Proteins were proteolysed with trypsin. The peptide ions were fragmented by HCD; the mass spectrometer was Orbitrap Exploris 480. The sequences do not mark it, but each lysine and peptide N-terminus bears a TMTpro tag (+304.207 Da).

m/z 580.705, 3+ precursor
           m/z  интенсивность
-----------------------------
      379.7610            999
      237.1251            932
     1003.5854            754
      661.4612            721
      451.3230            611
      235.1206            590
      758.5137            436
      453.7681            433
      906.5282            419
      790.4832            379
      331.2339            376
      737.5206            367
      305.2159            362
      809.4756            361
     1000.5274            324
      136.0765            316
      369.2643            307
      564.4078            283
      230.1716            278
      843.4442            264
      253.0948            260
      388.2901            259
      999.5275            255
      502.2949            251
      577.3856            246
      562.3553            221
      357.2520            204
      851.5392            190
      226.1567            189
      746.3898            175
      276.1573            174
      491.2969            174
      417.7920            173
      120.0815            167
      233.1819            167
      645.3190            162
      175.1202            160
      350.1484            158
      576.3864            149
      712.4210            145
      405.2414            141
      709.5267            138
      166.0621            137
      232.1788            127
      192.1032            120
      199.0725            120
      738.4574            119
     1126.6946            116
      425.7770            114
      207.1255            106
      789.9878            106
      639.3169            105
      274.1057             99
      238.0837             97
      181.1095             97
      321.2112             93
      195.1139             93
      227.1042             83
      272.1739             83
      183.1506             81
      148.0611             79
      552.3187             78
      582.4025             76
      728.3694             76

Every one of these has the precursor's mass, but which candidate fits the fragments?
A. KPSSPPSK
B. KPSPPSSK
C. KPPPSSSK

Option C. The number of matched b and y ions is 8 for A, 8 for B and 11 for C.

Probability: 95%
Peak annotations: 305.2159 = cleaved tag, 369.2643 = b1^2, 405.2414 = y5^2, 417.7920 = b2^2, 451.3230 = y1, 453.7681 = y6^2, 502.2949 = y7^2, 709.5267 = a1, 712.4210 = y4, 737.5206 = b1, 809.4756 = y5, 906.5282 = y6, 1003.5854 = y7